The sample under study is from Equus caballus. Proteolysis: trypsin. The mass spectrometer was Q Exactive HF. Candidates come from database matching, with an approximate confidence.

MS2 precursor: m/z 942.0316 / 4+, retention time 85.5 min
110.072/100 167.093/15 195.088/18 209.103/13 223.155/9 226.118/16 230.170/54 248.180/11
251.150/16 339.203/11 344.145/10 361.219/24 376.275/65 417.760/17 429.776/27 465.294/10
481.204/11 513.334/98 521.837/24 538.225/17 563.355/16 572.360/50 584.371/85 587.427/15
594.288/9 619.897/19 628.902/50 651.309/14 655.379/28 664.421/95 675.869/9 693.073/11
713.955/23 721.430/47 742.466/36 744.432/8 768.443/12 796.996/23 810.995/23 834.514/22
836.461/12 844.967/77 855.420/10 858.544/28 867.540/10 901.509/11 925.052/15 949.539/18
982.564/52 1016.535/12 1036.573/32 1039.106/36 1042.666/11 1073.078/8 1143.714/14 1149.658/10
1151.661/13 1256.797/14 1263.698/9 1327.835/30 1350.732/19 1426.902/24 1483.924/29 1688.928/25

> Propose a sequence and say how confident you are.
  [TMT6plex]-K[TMT6plex]VGDALTLAVGHLDDLPGALSNLSDLHAHK[TMT6plex] [very strong]

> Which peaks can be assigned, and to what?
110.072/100 [imm(H)] 167.093/15 [int(GH-28)] 195.088/18 [int(GH)] 209.103/13 [int(HA)] 223.155/9 [int(HL-28)] 226.118/16 [int(PGA)] 230.170/54 [tag ion] 248.180/11 [none]
251.150/16 [int(HL)] 339.203/11 [int(LPGA)] 344.145/10 [int(LDD)] 361.219/24 [y(4)^2] 376.275/65 [y(1)] 417.760/17 [y(5)^2] 429.776/27 [b(4)^2] 465.294/10 [b(5)^2]
481.204/11 [int(HLDD)] 513.334/98 [y(2)] 521.837/24 [b(6)^2] 538.225/17 [none] 563.355/16 [b(7)-18^2] 572.360/50 [b(7)^2] 584.371/85 [y(3)] 587.427/15 [b(1)]
594.288/9 [none] 619.897/19 [b(8)-18^2] 628.902/50 [b(8)^2] 651.309/14 [none] 655.379/28 [b(15)^3] 664.421/95 [b(9)^2] 675.869/9 [y(10)^2] 693.073/11 [b(16)^3]
713.955/23 [b(10)^2] 721.430/47 [y(4)] 742.466/36 [b(11)^2] 744.432/8 [b(18)^3] 768.443/12 [none] 796.996/23 [none] 810.995/23 [b(12)^2] 834.514/22 [y(5)]
836.461/12 [y(14)-17^2] 844.967/77 [y(14)^2] 855.420/10 [none] 858.544/28 [b(4)] 867.540/10 [b(13)^2] 901.509/11 [y(15)^2] 925.052/15 [b(14)^2] 949.539/18 [y(6)]
982.564/52 [b(15)^2] 1016.535/12 [y(17)^2] 1036.573/32 [y(7)] 1039.106/36 [b(16)^2] 1042.666/11 [b(6)] 1073.078/8 [y(18)^2] 1143.714/14 [b(7)] 1149.658/10 [y(8)]
1151.661/13 [b(19)^2] 1256.797/14 [b(8)] 1263.698/9 [y(9)] 1327.835/30 [b(9)] 1350.732/19 [y(10)] 1426.902/24 [b(10)] 1483.924/29 [b(11)] 1688.928/25 [y(14)]

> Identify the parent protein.
Hemoglobin subunit alpha (HBA, P01958), residues 62 to 91 (not unique: other genes encoding it, 3).